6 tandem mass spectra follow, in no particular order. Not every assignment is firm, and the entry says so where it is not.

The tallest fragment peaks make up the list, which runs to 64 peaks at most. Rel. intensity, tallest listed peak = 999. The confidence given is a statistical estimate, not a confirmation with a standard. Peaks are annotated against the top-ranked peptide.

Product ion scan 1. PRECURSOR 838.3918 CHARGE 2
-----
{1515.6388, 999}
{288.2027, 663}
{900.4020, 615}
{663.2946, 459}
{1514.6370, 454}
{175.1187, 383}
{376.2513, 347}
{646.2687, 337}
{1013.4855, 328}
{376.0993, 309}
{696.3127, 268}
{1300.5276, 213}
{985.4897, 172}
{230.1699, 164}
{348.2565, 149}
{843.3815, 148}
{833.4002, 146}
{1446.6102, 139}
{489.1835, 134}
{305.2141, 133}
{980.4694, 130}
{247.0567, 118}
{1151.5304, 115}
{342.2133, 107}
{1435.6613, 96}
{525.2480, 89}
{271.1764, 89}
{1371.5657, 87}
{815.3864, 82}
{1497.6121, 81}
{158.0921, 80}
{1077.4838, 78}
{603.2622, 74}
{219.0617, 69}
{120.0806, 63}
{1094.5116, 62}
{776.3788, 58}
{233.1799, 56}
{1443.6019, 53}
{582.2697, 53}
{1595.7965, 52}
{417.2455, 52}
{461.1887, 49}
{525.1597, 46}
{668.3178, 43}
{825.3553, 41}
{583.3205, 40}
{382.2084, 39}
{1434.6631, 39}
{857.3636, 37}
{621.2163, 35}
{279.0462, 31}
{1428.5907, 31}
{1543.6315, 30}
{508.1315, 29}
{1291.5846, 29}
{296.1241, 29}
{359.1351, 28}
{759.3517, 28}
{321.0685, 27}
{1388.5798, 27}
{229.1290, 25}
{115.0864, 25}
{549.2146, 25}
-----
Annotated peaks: y1 +R = 175.1187 | y2 +L = 288.2027 | y3 +E = 417.2455 | y5 +PC[+45.9877] = 663.2946 | y6 +I = 776.3788 | y7 +G = 833.4002 | y8 +F = 980.4694 | y9 +N = 1094.5116 | y10 +G = 1151.5304 | y11 +C[+45.9877] = 1300.5276 | b1 +[+304.2071]-A = 376.2513 | b2 +C[+45.9877] = 525.2480 | b3 +G = 582.2697 | b4 +N = 696.3127 | b5 +F = 843.3815 | b6 +G = 900.4020 | b7 +I = 1013.4855 | b10 +PC[+45.9877]E = 1388.5798 | y1-NH3 = 158.0921 | y2-NH3 = 271.1764 | y4-NH3 = 549.2146 | y5-NH3 = 646.2687 | y6-NH3 = 759.3517 | y7-H2O = 815.3864 | y9-NH3 = 1077.4838 | a1 = 348.2565 | a4 = 668.3178 | a7 = 985.4897 | int(PC[+45.9877]-CO) = 219.0617 | int(PC[+45.9877]) = 247.0567 | int(C[+45.9877]E) = 279.0462 | int(C[+45.9877]GN) = 321.0685 | int(PC[+45.9877]E) = 376.0993 | int(IPC[+45.9877]E) = 489.1835 | immonium F = 120.0806 | tag ion = 305.2141
Call: [+304.2071]-AC[+45.9877]GNFGIPC[+45.9877]ELR - fairly high
Protein match: Bifunctional phosphoribosylaminoimidazole carboxylase/phosphoribosylaminoimidazole succinocarboxamide synthetase (Paics, Q9DCL9) | Protein positions: 287-298

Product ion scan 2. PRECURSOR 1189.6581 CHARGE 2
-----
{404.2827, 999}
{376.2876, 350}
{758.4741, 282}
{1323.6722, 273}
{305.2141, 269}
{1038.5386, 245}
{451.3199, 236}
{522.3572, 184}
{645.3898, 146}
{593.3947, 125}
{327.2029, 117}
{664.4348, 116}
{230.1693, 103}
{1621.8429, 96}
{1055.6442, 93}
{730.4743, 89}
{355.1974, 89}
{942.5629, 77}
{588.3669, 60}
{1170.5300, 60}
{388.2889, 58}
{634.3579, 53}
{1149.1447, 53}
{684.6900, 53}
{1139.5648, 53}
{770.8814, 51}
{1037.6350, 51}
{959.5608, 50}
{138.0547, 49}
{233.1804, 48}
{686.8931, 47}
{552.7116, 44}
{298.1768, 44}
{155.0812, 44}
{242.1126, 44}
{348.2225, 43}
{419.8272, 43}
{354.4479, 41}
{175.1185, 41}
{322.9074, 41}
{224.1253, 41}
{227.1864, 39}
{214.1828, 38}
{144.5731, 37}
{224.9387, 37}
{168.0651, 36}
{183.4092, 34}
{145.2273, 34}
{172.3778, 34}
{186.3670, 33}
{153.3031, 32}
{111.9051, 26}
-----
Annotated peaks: y1 +K[+304.2071] = 451.3199 | y2 +A = 522.3572 | y3 +A = 593.3947 | y4 +A = 664.4348 | y8 = 1038.5386 | y11 +PST = 1323.6722 | b1 +[+304.2071]-V = 404.2827 | b3 +PS = 588.3669 | b4 +G = 645.3898 | b5 +L = 758.4741 | b7 +PS = 942.5629 | b8 +I = 1055.6442 | b8-H2O = 1037.6350 | a1 = 376.2876 | a5 = 730.4743 | int(PG) = 155.0812 | int(PSG) = 242.1126 | int(LPS) = 298.1768 | int(PSGL) = 355.1974 | tag ion = 305.2141
Call: [+304.2071]-VPSGLPSIPSTPGC[+45.9877]AAAAK[+304.2071] - fairly high
Protein match: Sphingosine-1-phosphate transporter SPNS2 (Spns2, Q91VM4) | Protein positions: 67-85

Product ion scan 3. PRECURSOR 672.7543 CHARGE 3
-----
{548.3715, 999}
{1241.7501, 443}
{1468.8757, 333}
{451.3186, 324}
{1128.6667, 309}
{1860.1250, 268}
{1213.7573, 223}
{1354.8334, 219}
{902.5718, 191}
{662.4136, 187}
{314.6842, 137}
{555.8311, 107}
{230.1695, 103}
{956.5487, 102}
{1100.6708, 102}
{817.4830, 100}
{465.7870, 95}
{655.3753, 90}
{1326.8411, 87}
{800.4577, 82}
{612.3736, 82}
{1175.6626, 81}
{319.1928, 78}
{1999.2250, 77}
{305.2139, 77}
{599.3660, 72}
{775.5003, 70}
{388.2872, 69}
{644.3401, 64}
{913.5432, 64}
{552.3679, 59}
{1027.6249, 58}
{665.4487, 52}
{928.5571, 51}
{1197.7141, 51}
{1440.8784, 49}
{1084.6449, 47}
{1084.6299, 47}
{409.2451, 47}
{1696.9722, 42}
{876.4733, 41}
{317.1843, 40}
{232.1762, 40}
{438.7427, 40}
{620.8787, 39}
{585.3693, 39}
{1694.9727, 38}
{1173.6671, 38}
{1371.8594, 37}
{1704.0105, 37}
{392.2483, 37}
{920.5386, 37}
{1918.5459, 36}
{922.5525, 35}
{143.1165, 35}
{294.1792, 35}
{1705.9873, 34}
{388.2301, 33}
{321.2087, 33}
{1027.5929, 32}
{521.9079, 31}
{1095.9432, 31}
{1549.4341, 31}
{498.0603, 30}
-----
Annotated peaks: y1 +K(tmtpro) = 451.3186 | y2 +P = 548.3715 | y3 +N = 662.4136 | y4 +L = 775.5003 | b3²⁺ +(tmtpro)-GRD = 317.1843 | b5 +LA = 817.4830 | b5²⁺ = 409.2451 | b6²⁺ +L = 465.7870 | b7 +P = 1027.6249 | b8 +T = 1128.6667 | b9 +L = 1241.7501 | b10 +L = 1354.8334 | b11 +N = 1468.8757 | b5-NH3 = 800.4577 | b6-NH3 = 913.5432 | b8-H2O²⁺ = 555.8311 | b9-H2O²⁺ = 612.3736 | a8 = 1100.6708 | a9 = 1213.7573 | a10 = 1326.8411 | a11 = 1440.8784 | tag ion = 305.2139
Call: (tmtpro)-GRDLALPTLLNPK(tmtpro) - high
Monoisotopic mass: 2015.2388 Da | Error: +1.1 ppm | Intensity explained: 62% | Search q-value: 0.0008 | Protein match: Mannosyl-oligosaccharide glucosidase (Mogs, Q80UM7) | Protein positions: 561-573

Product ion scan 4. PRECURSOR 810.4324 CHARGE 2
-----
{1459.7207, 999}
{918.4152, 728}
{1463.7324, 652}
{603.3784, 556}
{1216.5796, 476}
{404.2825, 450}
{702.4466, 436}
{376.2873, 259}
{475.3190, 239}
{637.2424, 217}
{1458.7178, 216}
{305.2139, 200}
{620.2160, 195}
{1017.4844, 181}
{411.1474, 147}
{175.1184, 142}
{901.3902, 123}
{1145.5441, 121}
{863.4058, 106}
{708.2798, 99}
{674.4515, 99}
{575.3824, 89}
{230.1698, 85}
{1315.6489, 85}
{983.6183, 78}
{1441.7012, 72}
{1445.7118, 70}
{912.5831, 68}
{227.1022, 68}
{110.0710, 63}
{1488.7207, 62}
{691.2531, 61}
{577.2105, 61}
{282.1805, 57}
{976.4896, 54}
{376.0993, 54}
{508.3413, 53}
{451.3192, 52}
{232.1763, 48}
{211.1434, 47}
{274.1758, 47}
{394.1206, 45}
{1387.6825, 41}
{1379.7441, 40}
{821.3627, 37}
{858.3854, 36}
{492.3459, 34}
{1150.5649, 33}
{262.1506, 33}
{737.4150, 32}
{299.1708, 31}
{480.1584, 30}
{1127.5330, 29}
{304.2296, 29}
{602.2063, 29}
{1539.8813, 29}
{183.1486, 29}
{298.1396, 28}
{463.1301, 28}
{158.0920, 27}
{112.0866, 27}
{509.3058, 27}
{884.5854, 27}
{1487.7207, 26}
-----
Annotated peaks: y1 +R = 175.1184 | y2 +S = 262.1506 | y3 +C[+45.9877] = 411.1474 | y5 +PE = 637.2424 | y6 +A = 708.2798 | y7 +L = 821.3627 | y8 +P = 918.4152 | y9 +V = 1017.4844 | y10 +Q = 1145.5441 | y11 +A = 1216.5796 | b1 +[+304.2071]-V = 404.2825 | b2 +A = 475.3190 | b3 +Q = 603.3784 | b4 +V = 702.4466 | b6 +PL = 912.5831 | b7 +A = 983.6183 | y1-NH3 = 158.0920 | y3-NH3 = 394.1206 | y5-NH3 = 620.2160 | y6-NH3 = 691.2531 | y8-NH3 = 901.3902 | y10-H2O = 1127.5330 | a1 = 376.2873 | a3 = 575.3824 | a4 = 674.4515 | a6 = 884.5854 | int(PL-CO) = 183.1486 | int(PL) = 211.1434 | int(PE) = 227.1022 | int(PLA) = 282.1805 | int(APE) = 298.1396 | int(AQV) = 299.1708 | int(PEC[+45.9877]) = 376.0993 | int(PEC[+45.9877]S) = 463.1301 | immonium R-NH3 = 112.0866 | tag ion = 305.2139
Call: [+304.2071]-VAQVPLAPEC[+45.9877]SR - fairly high
Protein match: Glypican-1 (Gpc1, Q9QZF2) | Protein positions: 236-247

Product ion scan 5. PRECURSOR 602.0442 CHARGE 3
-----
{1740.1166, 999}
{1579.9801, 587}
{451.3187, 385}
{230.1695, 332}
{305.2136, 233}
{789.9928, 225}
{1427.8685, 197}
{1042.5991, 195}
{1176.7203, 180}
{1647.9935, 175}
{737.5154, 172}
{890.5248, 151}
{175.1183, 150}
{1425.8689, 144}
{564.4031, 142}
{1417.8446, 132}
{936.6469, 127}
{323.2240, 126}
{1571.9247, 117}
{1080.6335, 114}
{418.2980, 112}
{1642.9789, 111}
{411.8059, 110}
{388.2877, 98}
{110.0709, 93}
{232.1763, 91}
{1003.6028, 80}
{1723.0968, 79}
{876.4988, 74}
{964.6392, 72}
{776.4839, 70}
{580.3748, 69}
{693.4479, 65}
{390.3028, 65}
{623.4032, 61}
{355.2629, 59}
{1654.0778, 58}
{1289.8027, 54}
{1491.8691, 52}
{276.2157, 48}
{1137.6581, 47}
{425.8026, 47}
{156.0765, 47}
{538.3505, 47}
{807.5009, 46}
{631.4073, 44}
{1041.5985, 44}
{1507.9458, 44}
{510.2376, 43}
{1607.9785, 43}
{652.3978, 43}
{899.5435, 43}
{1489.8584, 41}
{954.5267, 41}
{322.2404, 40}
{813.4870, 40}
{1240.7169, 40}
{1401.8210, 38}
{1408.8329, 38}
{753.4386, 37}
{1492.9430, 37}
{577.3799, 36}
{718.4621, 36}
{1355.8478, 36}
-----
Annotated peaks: y1 +K(tmtpro) = 451.3187 | y2 +L = 564.4031 | y3 +E = 693.4479 | y5 +NM(ox) = 954.5267 | b1 +(tmtpro)-K(tmtpro) = 737.5154 | b2²⁺ +L = 425.8026 | b3 +N = 964.6392 | b5 +M(ox)E = 1240.7169 | y4-CH4SO = 776.4839 | y5-CH4SO = 890.5248 | y6-CH4SO = 1003.6028 | b5-CH4SO = 1176.7203 | b6-CH4SO = 1289.8027 | a3 = 936.6469 | tag ion = 305.2136
Call: (tmtpro)-K(tmtpro)LNM(ox)ELK(tmtpro) - low; or (tmtpro)-K(tmtpro)INM(ox)ELK(tmtpro) - low
I/L variants: identical fragment masses.

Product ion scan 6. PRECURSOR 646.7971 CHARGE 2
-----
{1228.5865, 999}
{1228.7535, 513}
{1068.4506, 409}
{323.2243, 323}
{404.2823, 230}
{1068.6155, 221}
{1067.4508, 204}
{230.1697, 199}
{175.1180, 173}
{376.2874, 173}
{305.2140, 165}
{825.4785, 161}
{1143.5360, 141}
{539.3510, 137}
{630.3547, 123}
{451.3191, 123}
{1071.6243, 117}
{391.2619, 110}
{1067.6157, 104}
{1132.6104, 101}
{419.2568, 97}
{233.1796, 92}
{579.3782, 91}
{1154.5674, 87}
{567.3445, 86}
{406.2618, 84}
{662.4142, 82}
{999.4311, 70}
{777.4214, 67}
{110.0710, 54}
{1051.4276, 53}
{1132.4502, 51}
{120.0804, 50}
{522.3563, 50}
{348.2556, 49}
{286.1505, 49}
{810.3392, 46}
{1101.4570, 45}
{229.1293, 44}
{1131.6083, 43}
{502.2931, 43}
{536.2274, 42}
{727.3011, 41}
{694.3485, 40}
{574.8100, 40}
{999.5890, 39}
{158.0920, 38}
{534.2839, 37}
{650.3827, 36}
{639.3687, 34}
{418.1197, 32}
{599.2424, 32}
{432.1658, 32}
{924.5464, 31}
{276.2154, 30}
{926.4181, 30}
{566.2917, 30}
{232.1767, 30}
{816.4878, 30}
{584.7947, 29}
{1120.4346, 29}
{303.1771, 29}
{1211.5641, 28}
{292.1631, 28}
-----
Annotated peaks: y1 +R = 175.1180 | y2 +Q = 303.1771 | y4 +FC[+45.9877] = 599.2424 | y5 +Q = 727.3011 | b1 +[+304.2071]-N = 419.2568 | b2 +M[+15.9949] = 566.2917 | b3 +Q = 694.3485 | y1-NH3 = 158.0920 | y2-NH3 = 286.1505 | y6-CH4SO = 810.3392 | b2-CH4SO = 502.2931 | b3-CH4SO = 630.3547 | b4-CH4SO = 777.4214 | b5-CH4SO = 926.4181 | b6-NH3 = 1101.4570 | a1 = 391.2619 | immonium F = 120.0804 | tag ion = 305.2140
Call: [+304.2071]-NM[+15.9949]QFC[+45.9877]QR - fairly high
Protein match: Cadherin-1 (Cdh1, P09803) | Protein positions: 601-607

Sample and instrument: Origin (species): Mus musculus. The sample was digested using trypsin. Mass spectrometer used: Orbitrap Fusion Lumos.